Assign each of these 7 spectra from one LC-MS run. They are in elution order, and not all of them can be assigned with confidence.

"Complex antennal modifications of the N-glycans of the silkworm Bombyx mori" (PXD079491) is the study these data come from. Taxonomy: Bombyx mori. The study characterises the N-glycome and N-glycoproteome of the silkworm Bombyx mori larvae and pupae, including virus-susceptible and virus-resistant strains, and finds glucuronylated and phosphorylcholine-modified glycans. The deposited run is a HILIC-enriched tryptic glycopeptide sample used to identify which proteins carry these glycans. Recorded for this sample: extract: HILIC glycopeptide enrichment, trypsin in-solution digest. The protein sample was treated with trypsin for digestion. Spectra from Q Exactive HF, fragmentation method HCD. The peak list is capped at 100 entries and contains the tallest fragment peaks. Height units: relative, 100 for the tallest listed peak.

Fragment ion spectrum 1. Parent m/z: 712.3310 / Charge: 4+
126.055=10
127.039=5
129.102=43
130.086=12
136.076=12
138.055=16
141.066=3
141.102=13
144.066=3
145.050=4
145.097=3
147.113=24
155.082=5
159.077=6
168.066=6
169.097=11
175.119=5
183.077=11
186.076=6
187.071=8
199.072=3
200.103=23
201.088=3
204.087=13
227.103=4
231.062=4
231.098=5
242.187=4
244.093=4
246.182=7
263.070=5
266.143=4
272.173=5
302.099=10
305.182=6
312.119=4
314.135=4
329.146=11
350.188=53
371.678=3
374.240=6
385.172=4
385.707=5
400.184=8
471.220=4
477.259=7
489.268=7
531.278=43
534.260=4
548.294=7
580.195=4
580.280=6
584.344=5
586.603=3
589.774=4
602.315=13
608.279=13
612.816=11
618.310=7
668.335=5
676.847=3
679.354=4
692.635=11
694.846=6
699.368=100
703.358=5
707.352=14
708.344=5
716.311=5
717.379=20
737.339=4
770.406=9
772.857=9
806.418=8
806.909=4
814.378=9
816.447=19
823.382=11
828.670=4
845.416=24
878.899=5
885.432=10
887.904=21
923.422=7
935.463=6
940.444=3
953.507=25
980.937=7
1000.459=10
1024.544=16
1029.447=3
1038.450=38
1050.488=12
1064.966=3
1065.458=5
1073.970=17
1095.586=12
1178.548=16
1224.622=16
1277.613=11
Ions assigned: {"y1": 147.113, "y3": 305.182, "y5": 531.278, "y5²⁺": 266.143, "y6": 602.315, "y7": 699.368, "y7²⁺": 350.188, "b2": 242.187, "b5": 584.344, "b7": 770.406, "b7²⁺": 385.707, "b8": 885.432, "b9": 1000.459, "b13²⁺": 737.339, "b14²⁺": 772.857, "b15²⁺": 823.382, "b16²⁺": 887.904, "b17²⁺": 923.422, "b18²⁺": 980.937, "b19²⁺": 1038.450, "b19³⁺": 692.635, "b20²⁺": 1073.970, "b20³⁺": 716.311, "y1-H2O": 129.102, "y1-NH3": 130.086, "b15-H2O²⁺": 814.378, "b16-H2O²⁺": 878.899, "b19-H2O²⁺": 1029.447, "b20-H2O²⁺": 1064.966, "b20-NH3²⁺": 1065.458, "internal-SA-H2O": 141.066, "internal-AP-CO": 141.102, "internal-SA": 159.077, "internal-AP": 169.097, "internal-EA-H2O": 183.077, "internal-EG": 187.071, "internal-EA": 201.088, "internal-PE": 227.103, "internal-DD": 231.062, "internal-TE": 231.098, "internal-EN": 244.093, "internal-EGD": 302.099, "internal-PES": 314.135, "internal-APES": 385.172, "internal-NVEG": 400.184}
Candidate: LKENVEGDDSKEEATEADDAPAPESAK selected as M+1 [0.99]

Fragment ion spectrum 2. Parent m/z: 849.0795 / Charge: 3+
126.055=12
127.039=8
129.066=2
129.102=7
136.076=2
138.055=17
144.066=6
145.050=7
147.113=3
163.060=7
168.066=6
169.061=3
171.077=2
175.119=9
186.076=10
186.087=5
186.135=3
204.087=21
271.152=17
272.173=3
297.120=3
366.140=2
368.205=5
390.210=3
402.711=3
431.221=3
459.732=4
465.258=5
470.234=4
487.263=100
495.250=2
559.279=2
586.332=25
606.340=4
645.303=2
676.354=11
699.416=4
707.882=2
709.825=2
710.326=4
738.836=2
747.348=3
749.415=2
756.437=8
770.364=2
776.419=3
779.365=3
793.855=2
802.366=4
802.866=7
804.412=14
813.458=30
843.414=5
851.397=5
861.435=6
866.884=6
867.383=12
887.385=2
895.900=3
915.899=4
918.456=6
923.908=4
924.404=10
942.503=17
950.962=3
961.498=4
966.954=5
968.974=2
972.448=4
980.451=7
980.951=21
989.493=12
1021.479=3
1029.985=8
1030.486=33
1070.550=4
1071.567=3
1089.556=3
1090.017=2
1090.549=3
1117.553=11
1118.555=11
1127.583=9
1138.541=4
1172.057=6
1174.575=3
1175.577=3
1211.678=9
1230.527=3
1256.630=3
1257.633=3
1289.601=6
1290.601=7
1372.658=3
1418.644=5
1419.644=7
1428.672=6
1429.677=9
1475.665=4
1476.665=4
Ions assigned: {"y1": 175.119, "y3": 390.210, "y4": 487.263, "y5": 586.332, "y6": 699.416, "y7": 756.437, "y8": 813.458, "y9": 942.503, "y11": 1127.583, "y12": 1256.630, "y14": 1428.672, "b2": 271.152, "b3": 368.205, "b4": 465.258, "b6": 676.354, "b7": 804.412, "b7²⁺": 402.711, "b8": 861.435, "b8²⁺": 431.221, "b9": 918.456, "b9²⁺": 459.732, "b10": 989.493, "b10²⁺": 495.250, "b11": 1117.553, "b11²⁺": 559.279, "b12": 1174.575, "b13": 1289.601, "b13²⁺": 645.303, "b14": 1418.644, "b14²⁺": 709.825, "b15": 1475.665, "b16²⁺": 802.366, "b17²⁺": 866.884, "b19²⁺": 923.908, "b20²⁺": 980.451, "b21²⁺": 1029.985, "y4-NH3": 470.234, "y15-NH3²⁺": 770.364, "b16-NH3²⁺": 793.855, "b21-NH3²⁺": 1021.479, "a1": 186.135, "a7": 776.419, "a10": 961.498, "a11": 1089.556, "internal-GA": 129.066, "internal-QG": 186.087, "b14²⁺ isotope": 710.326, "b11 isotope": 1118.555, "b12 isotope": 1175.577, "y12 isotope": 1257.633, "b13 isotope": 1290.601, "b14 isotope": 1419.644, "y14 isotope": 1429.677, "b15 isotope": 1476.665}
Candidate: [Carbamidomethyl]-RGPPPNQGGAQGDEGQEGGIVPSQR [0.60] or none of these [0.40]

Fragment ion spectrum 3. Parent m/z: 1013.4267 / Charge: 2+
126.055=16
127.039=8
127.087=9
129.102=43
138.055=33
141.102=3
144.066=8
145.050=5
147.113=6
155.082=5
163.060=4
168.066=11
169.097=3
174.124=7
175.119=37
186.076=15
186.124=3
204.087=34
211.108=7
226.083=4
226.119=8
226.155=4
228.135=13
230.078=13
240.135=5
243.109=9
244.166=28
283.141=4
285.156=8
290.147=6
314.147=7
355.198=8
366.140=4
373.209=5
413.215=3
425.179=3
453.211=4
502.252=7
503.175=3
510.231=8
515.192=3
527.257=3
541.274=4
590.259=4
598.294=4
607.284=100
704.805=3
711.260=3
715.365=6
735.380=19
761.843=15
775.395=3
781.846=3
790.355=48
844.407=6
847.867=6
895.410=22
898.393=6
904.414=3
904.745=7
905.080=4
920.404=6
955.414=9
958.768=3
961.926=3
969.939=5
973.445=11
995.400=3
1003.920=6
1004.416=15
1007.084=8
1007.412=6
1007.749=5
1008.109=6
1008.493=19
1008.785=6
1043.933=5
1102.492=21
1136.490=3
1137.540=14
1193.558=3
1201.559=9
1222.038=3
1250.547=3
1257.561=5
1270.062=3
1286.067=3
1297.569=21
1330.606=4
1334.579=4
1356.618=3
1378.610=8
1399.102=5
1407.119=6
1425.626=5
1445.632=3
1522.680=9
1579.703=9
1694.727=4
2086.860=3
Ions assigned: {"y1": 175.119, "y2": 290.147, "y3": 453.211, "y4": 510.231, "y5": 607.284, "y6": 735.380, "y7": 895.410, "y8": 1008.493, "y9": 1137.540, "y10": 1297.569, "y11": 1425.626, "y12": 1522.680, "y12²⁺": 761.843, "y13": 1579.703, "y13²⁺": 790.355, "y14": 1694.727, "y14²⁺": 847.867, "y15²⁺": 898.393, "y16²⁺": 955.414, "b2": 230.078, "b5": 503.175, "y5-NH3": 590.259, "y11-NH3²⁺": 704.805, "y13-NH3²⁺": 781.846, "b7-NH3": 711.260, "precursor-H2O²⁺": 1003.920, "precursor-NH3²⁺": 1004.416, "internal-GP-CO": 127.087, "internal-GP": 155.082, "internal-PQ": 226.119, "internal-KP": 226.155, "internal-GPQ": 283.141, "internal-PQC[Carbamidomethyl]E": 515.192}
Candidate: DNTDGPQC[Carbamidomethyl]ELC[Carbamidomethyl]KPGYDR selected as M+1 [0.99]

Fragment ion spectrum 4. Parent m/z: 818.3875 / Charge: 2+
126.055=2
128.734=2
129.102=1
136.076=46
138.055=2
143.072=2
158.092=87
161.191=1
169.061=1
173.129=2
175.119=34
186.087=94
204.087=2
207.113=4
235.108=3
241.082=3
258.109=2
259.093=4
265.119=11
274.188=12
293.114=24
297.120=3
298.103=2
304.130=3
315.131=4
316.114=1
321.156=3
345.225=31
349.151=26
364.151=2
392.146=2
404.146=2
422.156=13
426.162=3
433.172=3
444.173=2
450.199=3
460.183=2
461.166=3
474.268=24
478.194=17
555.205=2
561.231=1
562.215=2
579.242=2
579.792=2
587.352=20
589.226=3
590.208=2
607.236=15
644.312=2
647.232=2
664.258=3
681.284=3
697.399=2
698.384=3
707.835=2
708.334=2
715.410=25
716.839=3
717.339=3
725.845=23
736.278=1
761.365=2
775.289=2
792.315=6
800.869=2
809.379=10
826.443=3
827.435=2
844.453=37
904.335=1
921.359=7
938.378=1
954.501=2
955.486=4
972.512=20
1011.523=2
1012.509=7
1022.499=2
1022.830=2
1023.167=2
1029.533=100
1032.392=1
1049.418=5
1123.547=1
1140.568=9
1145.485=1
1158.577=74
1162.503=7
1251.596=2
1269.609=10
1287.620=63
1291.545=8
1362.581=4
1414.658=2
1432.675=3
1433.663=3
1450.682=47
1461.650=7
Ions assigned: nothing assigned
Candidate: none found

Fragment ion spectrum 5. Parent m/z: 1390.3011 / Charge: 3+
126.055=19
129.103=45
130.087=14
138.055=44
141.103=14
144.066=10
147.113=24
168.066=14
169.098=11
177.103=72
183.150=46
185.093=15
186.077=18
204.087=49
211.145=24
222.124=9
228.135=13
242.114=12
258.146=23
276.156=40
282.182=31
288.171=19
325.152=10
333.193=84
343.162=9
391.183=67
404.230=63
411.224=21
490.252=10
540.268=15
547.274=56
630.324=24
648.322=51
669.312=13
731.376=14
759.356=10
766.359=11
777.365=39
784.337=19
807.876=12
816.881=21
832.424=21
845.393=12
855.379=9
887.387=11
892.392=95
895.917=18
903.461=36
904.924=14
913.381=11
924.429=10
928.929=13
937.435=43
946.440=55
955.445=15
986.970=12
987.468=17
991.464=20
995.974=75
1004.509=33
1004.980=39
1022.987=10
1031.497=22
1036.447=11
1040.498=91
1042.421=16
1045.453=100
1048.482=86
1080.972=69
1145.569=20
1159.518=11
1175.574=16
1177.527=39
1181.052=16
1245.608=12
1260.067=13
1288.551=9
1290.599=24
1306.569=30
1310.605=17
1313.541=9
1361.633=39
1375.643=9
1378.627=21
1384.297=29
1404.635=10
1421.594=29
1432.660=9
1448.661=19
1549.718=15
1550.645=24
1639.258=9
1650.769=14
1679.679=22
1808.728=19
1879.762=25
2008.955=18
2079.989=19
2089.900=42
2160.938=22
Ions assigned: {"y1": 147.113, "y2": 276.156, "y3": 391.183, "y4": 490.252, "y5": 547.274, "y6": 648.322, "y7": 777.365, "y8": 892.392, "y9": 991.464, "y10": 1048.482, "y11": 1177.527, "y12": 1306.569, "y13": 1421.594, "y14": 1550.645, "y15": 1679.679, "y16": 1808.728, "y17": 1879.762, "y19": 2089.900, "y19²⁺": 1045.453, "y20": 2160.938, "y20²⁺": 1080.972, "y24²⁺": 1260.067, "y27²⁺": 1404.635, "b2": 333.193, "b3": 404.230, "b5": 630.324, "b6": 731.376, "b7": 832.424, "b8": 903.461, "b9": 1004.509, "b11": 1175.574, "b12": 1290.599, "b13": 1361.633, "b14": 1448.661, "b15": 1549.718, "b16": 1650.769, "b18²⁺": 904.924, "b19²⁺": 955.445, "b20": 2008.955, "b20²⁺": 1004.980, "b21": 2079.989, "b21²⁺": 1040.498, "b23²⁺": 1145.569, "b25²⁺": 1245.608, "b32²⁺": 1639.258, "y1-H2O": 129.103, "y1-NH3": 130.087, "y2-H2O": 258.146, "y7-H2O": 759.356, "y11-H2O": 1159.518, "y12-H2O": 1288.551, "y19-H2O²⁺": 1036.447, "b15-H2O²⁺": 766.359, "b16-H2O²⁺": 816.881, "b17-H2O²⁺": 845.393, "b18-H2O²⁺": 895.917, "b19-H2O²⁺": 946.440, "b20-H2O²⁺": 995.974, "b21-H2O²⁺": 1031.497, "precursor-H2O³⁺": 1384.297, "internal-AP-CO": 141.103, "internal-AP": 169.098, "internal-PI-CO": 183.150, "internal-PI": 211.145, "internal-API": 282.182, "internal-PIAE": 411.224, "internal-PIAEE": 540.268, "internal-PIAEEE": 669.312}
Candidate: FK[Carbamidomethyl]APETTATGNDASTTGTTVAPIAEEEDEEGVDETGVDEK [0.40] or [Carbamidomethyl]-FKAPETTATGNDASTTGTTVAPIAEEEDEEGVDETGVDEK [0.10] or none of these [0.50]
The site of the modification is ambiguous.

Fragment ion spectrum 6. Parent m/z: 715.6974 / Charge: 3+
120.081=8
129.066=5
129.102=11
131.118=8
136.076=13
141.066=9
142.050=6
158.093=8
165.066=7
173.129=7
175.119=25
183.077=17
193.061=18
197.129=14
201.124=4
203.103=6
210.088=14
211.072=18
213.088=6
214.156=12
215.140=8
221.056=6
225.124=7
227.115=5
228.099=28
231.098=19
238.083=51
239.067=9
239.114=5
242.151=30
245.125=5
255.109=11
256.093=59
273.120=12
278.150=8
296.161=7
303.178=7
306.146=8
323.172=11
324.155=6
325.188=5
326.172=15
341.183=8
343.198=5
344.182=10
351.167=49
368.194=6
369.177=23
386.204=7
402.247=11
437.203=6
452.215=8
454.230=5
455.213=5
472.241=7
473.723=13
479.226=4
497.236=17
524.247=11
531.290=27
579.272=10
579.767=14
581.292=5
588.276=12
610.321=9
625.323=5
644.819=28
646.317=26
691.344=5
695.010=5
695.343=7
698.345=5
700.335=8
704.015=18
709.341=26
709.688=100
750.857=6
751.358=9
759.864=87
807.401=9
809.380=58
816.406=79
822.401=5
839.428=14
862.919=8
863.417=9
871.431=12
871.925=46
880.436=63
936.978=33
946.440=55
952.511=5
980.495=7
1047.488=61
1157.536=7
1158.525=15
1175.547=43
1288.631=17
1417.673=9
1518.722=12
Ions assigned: {"y1": 175.119, "y2": 303.178, "y3": 402.247, "y4": 531.290, "y5": 646.317, "y6": 809.380, "y7": 946.440, "y7²⁺": 473.723, "y8": 1047.488, "y8²⁺": 524.247, "y9": 1175.547, "y9²⁺": 588.276, "y10": 1288.631, "y10²⁺": 644.819, "y11": 1417.673, "y11²⁺": 709.341, "y12": 1518.722, "y12²⁺": 759.864, "y13²⁺": 816.406, "y14²⁺": 880.436, "y15²⁺": 936.978, "y16²⁺": 980.495, "b2": 273.120, "b3": 386.204, "y9-H2O": 1157.536, "y9-NH3": 1158.525, "y9-H2O²⁺": 579.272, "y9-NH3²⁺": 579.767, "y11-H2O²⁺": 700.335, "y12-H2O²⁺": 750.857, "y12-NH3²⁺": 751.358, "y13-H2O²⁺": 807.401, "y14-H2O²⁺": 871.431, "y14-NH3²⁺": 871.925, "b2-H2O": 255.109, "b2-NH3": 256.093, "b3-H2O": 368.194, "b3-NH3": 369.177, "b4-NH3": 497.236, "b5-NH3": 610.321, "b7-H2O": 839.428, "b8-H2O": 952.511, "b14-H2O²⁺": 863.417, "a1": 158.093, "a2": 245.125, "precursor-H2O³⁺": 709.688, "internal-SL-CO": 173.129, "internal-LT-H2O": 197.129, "internal-SL": 201.124, "internal-TE-CO": 203.103, "internal-TE-H2O": 213.088, "internal-LQ-CO": 214.156, "internal-LT": 215.140, "internal-TE": 231.098, "internal-TH": 239.114, "internal-LQ": 242.151, "internal-QLT-H2O": 325.188, "internal-LTE-H2O": 326.172, "internal-QLT": 343.198, "internal-LTE": 344.182, "internal-QLTE": 472.241, "imm(Y)": 136.076}
Candidate: [Carbamidomethyl]-QSLQLTEIQTHYDEVQR [0.45] or none of these [0.55]

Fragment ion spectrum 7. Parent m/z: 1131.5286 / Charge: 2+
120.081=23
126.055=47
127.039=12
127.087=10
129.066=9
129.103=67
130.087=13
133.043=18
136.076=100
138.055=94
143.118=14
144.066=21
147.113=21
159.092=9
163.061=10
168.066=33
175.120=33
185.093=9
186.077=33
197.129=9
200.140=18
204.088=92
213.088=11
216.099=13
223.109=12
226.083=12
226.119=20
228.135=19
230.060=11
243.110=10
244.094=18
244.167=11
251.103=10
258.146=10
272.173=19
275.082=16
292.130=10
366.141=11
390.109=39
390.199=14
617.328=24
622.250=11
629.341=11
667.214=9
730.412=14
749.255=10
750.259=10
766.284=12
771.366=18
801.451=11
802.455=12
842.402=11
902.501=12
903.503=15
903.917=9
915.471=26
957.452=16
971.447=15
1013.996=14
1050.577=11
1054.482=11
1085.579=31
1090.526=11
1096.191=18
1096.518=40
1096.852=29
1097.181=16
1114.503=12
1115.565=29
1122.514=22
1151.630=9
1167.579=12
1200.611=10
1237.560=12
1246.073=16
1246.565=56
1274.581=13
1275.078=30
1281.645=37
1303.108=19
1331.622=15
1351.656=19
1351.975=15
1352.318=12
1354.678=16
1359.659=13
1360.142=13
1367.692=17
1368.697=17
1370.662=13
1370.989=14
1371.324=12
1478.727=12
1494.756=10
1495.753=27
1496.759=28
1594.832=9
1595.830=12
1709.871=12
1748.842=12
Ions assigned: {"y1": 147.113, "y3": 390.199, "y5": 617.328, "y6": 730.412, "y7": 801.451, "y8": 902.501, "y13": 1494.756, "b2": 275.082, "b3": 390.109, "b5": 667.214, "b6": 766.284, "y1-H2O": 129.103, "y1-NH3": 130.087, "y2-H2O": 258.146, "b6-NH3": 749.255, "a1": 133.043, "imm(F)": 120.081, "imm(Y)": 136.076, "b6-NH3 isotope": 750.259, "y7 isotope": 802.455, "y8 isotope": 903.503, "y13 isotope": 1495.753, "y13 2nd isotope": 1496.759}
Candidate: C[Carbamidomethyl]NDYNVQDTTFTALNLNEK selected as M+2 [0.95]